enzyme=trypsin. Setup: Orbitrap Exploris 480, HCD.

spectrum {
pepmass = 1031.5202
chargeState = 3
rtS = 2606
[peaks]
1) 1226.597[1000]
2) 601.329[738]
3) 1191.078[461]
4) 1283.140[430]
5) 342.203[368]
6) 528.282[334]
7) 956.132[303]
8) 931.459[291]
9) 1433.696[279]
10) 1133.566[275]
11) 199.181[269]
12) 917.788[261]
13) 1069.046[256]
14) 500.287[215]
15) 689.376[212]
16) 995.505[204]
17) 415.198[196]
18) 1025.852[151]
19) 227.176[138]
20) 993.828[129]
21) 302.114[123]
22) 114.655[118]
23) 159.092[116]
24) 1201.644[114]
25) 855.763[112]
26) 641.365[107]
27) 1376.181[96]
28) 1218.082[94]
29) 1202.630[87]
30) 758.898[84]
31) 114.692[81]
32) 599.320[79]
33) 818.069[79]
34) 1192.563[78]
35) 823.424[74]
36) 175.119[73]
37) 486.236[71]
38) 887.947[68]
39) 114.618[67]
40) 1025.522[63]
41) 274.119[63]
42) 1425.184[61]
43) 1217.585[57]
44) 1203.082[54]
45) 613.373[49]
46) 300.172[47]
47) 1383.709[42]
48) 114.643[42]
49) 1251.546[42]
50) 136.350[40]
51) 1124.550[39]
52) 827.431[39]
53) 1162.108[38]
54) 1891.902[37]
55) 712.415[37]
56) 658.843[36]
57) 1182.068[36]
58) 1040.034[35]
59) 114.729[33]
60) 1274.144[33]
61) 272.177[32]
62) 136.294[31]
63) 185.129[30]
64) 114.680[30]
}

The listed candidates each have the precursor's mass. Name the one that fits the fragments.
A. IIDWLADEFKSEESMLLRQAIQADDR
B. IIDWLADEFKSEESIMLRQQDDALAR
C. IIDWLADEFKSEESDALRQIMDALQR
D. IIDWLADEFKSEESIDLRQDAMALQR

D, that is, IIDWLADEFKSEESIDLRQDAMALQR. Tally of matched b and y ions: 19 for A, 20 for B, 19 for C and 23 for D.

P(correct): 0.99
Fragment matches:
y1	175.119
y6	689.376
y10	1201.644
y10^2+	601.329
y11^2+	658.843
y13^2+	758.898
y14^2+	823.424
y15^2+	887.947
y16^2+	931.459
y17^2+	995.505
y18^2+	1069.046
y19^2+	1133.566
y20^2+	1191.078
y21^2+	1226.597
y22^2+	1283.140
y23^2+	1376.181
y23^3+	917.788
y24^2+	1433.696
y24^3+	956.132
y25^3+	993.828
b2	227.176
b3	342.203
b4	528.282
b5	641.365
b7	827.431
b16	1891.902
y19-18^2+	1124.550
y20-18^2+	1182.068
y21-18^2+	1217.585
y21-17^2+	1218.082
y22-18^2+	1274.144
y24-17^2+	1425.184
a2	199.181
a4	500.287
a5	613.373
precursor-18^3+	1025.522
precursor-17^3+	1025.852
internal LA	185.129
internal WL-28	272.177
internal DW-28	274.119
internal WL	300.172
internal DW	302.114
internal IDW	415.198
internal DWLA	486.236
imm W	159.092